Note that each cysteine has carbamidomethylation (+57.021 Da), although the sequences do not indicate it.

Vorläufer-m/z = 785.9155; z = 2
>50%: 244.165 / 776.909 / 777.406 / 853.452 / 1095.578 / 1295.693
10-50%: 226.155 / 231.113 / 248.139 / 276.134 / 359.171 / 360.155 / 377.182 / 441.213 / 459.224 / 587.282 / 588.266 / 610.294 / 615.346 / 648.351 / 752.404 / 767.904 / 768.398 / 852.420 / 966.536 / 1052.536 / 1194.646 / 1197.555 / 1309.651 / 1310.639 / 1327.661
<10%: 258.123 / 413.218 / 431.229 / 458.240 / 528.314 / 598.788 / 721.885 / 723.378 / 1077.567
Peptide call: QFTVELTHSGNLPK
Certainty: 99%
Calculated mass: 1569.8151 Da
Precursor error: +0.9 ppm
Intensity explained: 87%
Bonds covered: 10 of 13
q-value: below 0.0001
Observed mass: 1569.816 Da
Order not fixed by the main ion series: G10-L12, P13-K14
Fragment annotation:
  226.155 y2-H2O
  244.165 y2
  248.139 a2
  258.123 b2-H2O
  276.134 b2
  359.171 b3-H2O
  360.155 b3-NH3
  377.182 b3
  458.240 b4-H2O
  459.224 b4-NH3
  528.314 y5
  587.282 b5-H2O
  588.266 b5-NH3
  598.788 b11-H2O 2+
  615.346 y6
  648.351 y12 2+
  721.885 y13 2+
  752.404 y7
  776.909 precursor-H2O 2+
  777.406 precursor-NH3 2+
  853.452 y8
  966.536 y9
  1077.567 y10-H2O
  1095.578 y10
  1194.646 y11
  1197.555 b11-NH3
  1295.693 y12
  1309.651 b12-H2O
  1310.639 b12-NH3
  1327.661 b12

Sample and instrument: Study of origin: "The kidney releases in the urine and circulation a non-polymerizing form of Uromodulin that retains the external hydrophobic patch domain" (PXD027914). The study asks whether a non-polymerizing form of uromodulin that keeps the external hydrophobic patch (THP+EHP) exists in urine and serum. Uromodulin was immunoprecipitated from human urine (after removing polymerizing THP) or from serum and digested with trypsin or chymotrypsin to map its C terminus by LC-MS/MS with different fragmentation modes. The sample: organism: Homo sapiens; method: Orbitrap Fusion Lumos, trypsin digest, EThcD. Peptides were generated by digestion with trypsin. MS2 fragmentation method: HCD.